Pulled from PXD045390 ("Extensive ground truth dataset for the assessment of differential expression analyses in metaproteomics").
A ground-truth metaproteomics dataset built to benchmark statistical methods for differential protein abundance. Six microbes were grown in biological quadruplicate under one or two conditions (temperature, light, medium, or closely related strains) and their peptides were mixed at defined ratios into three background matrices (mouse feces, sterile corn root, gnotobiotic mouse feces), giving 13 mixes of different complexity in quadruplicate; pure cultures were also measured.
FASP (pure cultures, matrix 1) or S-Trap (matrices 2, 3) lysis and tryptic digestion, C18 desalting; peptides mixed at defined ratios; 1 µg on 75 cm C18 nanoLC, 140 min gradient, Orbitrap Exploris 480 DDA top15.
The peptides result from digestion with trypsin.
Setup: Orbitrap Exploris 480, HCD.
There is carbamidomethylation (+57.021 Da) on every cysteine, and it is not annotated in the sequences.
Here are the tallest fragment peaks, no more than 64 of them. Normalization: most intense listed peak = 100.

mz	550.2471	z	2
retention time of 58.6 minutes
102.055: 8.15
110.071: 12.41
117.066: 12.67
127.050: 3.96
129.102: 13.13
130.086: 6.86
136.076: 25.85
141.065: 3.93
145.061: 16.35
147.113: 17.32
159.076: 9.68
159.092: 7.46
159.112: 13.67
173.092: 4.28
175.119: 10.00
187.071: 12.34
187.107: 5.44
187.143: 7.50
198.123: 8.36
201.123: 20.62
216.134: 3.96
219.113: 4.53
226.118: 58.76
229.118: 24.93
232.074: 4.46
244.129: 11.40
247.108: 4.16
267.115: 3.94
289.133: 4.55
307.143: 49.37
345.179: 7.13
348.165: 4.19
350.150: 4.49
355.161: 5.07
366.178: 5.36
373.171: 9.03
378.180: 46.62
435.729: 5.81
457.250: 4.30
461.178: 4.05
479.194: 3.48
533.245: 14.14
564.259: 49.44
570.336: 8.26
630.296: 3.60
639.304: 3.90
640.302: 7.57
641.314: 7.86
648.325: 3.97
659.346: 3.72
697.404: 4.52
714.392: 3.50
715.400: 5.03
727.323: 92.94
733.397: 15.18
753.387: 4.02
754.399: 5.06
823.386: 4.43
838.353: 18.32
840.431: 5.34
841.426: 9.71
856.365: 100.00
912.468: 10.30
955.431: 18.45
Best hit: GSVEYWACK 99%
Modifications: only the fixed ones; Chemical formula: C49H70N12O15S; Calculated monoisotopic mass: 1098.4804 Da; Error: -0.7 ppm; Intensity explained: 75%; Bond coverage: 7 of 8; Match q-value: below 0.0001; Precursor neutral mass: 1098.480 Da; Stretches of unproven order: G1-S2
What each peak is:
147.113	y1
307.143	y2
378.180	y3
564.259	y4
727.323	y5
856.365	y6
955.431	y7
145.061	b2
244.129	b3
373.171	b4
129.102	y1-H2O
130.086	y1-NH3
289.133	y2-H2O
838.353	y6-H2O
127.050	b2-H2O
226.118	b3-H2O
355.161	b4-H2O
117.066	a2
216.134	a3
345.179	a4
159.112	internal SV-CO
187.107	internal SV
201.123	internal VE-CO
229.118	internal VE
232.074	internal AC
350.150	internal YW
461.178	internal EYW-H2O
479.194	internal EYW
102.055	immonium E
136.076	immonium Y
159.092	immonium W